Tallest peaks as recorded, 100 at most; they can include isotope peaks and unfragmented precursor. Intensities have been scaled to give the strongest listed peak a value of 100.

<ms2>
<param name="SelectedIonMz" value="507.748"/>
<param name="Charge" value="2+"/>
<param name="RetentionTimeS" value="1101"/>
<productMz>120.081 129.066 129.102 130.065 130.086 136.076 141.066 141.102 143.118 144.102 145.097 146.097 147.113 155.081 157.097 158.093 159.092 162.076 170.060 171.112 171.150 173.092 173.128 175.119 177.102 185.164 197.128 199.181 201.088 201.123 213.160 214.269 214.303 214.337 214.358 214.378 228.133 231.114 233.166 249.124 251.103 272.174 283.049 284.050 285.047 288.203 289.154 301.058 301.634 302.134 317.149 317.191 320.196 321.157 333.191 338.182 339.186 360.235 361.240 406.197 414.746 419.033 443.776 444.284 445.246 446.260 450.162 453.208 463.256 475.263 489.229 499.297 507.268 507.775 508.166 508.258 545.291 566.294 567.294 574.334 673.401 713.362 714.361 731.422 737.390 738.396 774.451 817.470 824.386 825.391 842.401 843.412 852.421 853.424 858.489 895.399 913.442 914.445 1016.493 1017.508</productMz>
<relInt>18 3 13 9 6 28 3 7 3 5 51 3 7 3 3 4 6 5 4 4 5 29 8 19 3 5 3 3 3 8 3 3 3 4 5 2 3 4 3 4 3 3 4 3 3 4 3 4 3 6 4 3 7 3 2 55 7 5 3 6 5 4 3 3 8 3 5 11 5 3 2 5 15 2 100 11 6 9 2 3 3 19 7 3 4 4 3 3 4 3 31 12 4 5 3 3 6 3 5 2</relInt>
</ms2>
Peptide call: TAEFLDYR, probability 0.99
Chemical formula: C46H67N11O15; Intensity explained: 43%; Observed mass: 1013.481 Da; Order not fixed by the main ion series: none
Peaks accounted for:
- 338.182: y2
- 145.097: a2
- 842.401: y6
- 173.092: b2
- 136.076: immonium Y
- 175.119: y1
- 713.362: y5
- 120.081: immonium F
- 843.412: y6 M+1
- 453.208: y3
- 566.294: y4
- 714.361: y5 M+1
- 339.186: y2 M+1
- 302.134: b3
- 913.442: y7
- 824.386: y6-H2O
- 158.093: y1-NH3
- 914.445: y7 M+1
- 155.081: b2-H2O
- 321.157: y2-NH3
- 201.088: internal-AE
- 825.391: y6-H2O M+1
- 567.294: y4 M+1

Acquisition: The digesting enzyme was trypsin. Mass spectrometer Q Exactive HF, fragmentation HCD.